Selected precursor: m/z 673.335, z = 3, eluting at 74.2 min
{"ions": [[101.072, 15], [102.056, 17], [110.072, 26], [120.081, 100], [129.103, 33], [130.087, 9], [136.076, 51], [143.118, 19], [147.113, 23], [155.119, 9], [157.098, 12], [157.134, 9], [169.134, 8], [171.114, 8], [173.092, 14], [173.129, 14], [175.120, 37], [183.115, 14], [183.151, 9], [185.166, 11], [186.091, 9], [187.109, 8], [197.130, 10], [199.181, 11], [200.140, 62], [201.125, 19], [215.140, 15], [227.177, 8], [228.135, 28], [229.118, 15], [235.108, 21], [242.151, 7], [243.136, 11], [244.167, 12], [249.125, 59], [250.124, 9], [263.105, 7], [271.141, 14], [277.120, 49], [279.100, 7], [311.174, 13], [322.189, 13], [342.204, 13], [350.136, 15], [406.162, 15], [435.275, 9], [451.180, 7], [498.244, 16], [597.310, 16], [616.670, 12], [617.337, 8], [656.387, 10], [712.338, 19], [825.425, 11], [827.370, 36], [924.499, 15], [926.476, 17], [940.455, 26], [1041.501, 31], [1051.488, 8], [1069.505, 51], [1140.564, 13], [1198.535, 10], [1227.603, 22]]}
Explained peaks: y1 +R = 175.120, y4 +HAD = 498.244, y5 +V = 597.310, y6 +D = 712.338, y7 +L = 825.425, y8 +T = 926.476, y9 +D = 1041.501, y10 +V = 1140.564, y11 +S = 1227.603, b2 +NL = 228.135, b3-H2O = 311.174, a2 = 200.140, internal AYD = 350.136, imm H = 110.072, imm Y = 136.076
Peptide: NLTAYDLSVDTLDVHADR (confidence 0.99)
Mods: none
Formula: C86H136N24O32
Monoisotopic mass: 2016.9752 Da
Matched intensity: 31%
Bond coverage: 10 of 17
Order not fixed by the main ion series: N1-L2, T3-L7, H15-D17

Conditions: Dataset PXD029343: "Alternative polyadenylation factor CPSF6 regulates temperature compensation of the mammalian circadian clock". Derived from Homo sapiens. Recorded for this sample: strain: U-2 OS; material: cells. The peptides result from digestion with trypsin. How were the spectra acquired? On Q Exactive HF, using HCD.